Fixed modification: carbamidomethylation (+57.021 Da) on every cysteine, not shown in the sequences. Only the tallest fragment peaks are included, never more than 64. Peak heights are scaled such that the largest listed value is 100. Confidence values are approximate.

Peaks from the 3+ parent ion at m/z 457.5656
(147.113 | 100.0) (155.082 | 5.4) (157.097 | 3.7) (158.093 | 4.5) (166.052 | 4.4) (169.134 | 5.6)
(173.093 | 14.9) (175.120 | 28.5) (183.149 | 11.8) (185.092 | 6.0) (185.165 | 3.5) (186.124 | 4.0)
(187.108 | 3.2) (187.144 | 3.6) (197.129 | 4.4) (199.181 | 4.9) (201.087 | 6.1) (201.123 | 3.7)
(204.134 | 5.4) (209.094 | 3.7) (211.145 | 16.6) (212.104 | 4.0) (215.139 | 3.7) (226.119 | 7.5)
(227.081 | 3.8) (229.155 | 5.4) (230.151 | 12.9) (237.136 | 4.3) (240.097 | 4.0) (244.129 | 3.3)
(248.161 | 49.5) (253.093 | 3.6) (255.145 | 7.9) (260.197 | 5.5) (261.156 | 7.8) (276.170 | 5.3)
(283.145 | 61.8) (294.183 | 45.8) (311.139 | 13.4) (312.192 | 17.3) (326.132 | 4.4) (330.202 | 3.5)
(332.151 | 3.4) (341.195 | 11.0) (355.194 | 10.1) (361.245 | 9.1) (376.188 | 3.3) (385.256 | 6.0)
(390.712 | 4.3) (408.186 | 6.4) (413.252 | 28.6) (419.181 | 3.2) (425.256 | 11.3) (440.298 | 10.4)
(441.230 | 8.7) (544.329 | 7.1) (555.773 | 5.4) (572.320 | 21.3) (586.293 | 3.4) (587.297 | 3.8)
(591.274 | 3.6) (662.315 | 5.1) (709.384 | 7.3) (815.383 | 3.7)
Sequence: [Delta:H(2)C(2)]-RLEFHATNDNK (prob. 0.55)
Precursor neutral mass: 1369.675 Da
Peak annotations:
147.113,y1
572.320,b4
425.256,b3
355.194,b5++
441.230,b7++
261.156,y2
709.384,b5
544.329,a4
555.773,b9++
662.315,y6
390.712,b6++
591.274,y5
376.188,y3
244.129,y2-NH3

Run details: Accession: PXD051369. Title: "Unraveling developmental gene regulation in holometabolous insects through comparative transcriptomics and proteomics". Sample: Bombyx mori. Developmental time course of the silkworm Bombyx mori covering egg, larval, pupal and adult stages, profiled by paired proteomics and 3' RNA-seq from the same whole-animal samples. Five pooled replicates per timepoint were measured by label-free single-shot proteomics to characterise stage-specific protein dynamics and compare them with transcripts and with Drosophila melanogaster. Sample details: material: whole animal; time: egg, freshly laid (white); stage: egg. enzyme=trypsin. Instrument used: Orbitrap Exploris 480. Fragmentation used: HCD.